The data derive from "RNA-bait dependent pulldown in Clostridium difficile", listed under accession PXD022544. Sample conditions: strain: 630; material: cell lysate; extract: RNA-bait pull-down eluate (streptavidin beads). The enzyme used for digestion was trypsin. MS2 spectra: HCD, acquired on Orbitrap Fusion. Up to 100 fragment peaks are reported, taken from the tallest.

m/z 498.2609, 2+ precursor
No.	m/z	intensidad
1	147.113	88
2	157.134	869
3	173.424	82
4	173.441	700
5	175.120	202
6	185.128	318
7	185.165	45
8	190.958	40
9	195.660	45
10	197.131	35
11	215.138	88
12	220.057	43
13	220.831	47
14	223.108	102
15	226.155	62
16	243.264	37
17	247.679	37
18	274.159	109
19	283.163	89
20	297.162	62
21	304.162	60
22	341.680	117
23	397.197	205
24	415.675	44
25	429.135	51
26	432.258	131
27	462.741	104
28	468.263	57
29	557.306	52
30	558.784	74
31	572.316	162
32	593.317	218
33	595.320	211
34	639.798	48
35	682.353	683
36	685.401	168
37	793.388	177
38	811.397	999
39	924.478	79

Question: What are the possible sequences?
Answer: ALESYKER
Confidence in the match: 99%

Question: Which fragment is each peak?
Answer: 811.397 (y6) | 157.134 (a2) | 682.353 (y5) | 185.128 (b2) | 595.320 (y4) | 397.197 (y6-H2O 2+) | 175.120 (y1) | 793.388 (y6-H2O) | 432.258 (y3) | 341.680 (y5 2+) | 462.741 (y7 2+) | 924.478 (y7) | 304.162 (y2)

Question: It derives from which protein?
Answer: Carbon monoxide dehydrogenase (cooS, Q18CR1), residues 384 to 391.

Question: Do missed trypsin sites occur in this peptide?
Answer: The peptide has 1, after K6.